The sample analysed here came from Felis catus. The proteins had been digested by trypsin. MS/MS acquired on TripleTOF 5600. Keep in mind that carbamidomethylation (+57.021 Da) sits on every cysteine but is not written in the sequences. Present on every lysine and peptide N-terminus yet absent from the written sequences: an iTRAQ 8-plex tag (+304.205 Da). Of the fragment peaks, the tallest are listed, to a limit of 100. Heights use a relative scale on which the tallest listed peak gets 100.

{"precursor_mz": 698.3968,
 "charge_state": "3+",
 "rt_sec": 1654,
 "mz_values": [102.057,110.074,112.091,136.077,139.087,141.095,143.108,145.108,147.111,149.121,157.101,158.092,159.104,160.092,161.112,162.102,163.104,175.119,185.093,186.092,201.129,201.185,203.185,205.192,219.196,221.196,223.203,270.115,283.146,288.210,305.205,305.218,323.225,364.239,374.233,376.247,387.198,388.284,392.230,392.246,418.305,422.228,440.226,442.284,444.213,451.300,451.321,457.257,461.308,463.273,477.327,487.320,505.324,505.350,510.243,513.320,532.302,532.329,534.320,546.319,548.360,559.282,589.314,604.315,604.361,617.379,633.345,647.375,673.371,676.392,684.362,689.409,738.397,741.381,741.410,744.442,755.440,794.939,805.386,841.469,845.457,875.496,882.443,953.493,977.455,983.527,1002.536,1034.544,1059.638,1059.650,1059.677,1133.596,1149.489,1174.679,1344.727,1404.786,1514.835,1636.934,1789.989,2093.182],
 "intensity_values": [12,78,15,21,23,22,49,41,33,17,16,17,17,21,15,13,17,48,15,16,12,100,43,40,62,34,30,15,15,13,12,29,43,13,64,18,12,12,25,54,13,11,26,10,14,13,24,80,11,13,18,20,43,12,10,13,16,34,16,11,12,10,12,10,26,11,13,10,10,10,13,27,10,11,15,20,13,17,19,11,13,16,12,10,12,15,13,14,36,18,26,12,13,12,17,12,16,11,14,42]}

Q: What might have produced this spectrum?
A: SIPSMVDGLKPGQR
Match probability: 0.90

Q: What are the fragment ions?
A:
y1 +R: 175.12
y4 +PGQ: 457.26
y7 +GLK: 1059.65
y8 +D: 1174.68
y10 +MV: 1404.79
y12++ +PS: 794.94
b1 +S: 392.25
b2 +I: 505.32
b4 +PS: 689.41
b7 +MVD: 1034.54
b10 +GLK: 1636.93
y1-NH3: 158.09
y4-NH3: 440.23
b2-H2O: 487.32
a2: 477.33
precursor: 2093.18

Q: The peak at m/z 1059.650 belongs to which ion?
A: That's y7 at m/z 1059.650, in other words the last 7 residues (GLKPGQR), charge 1+.

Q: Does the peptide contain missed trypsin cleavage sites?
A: No site was missed.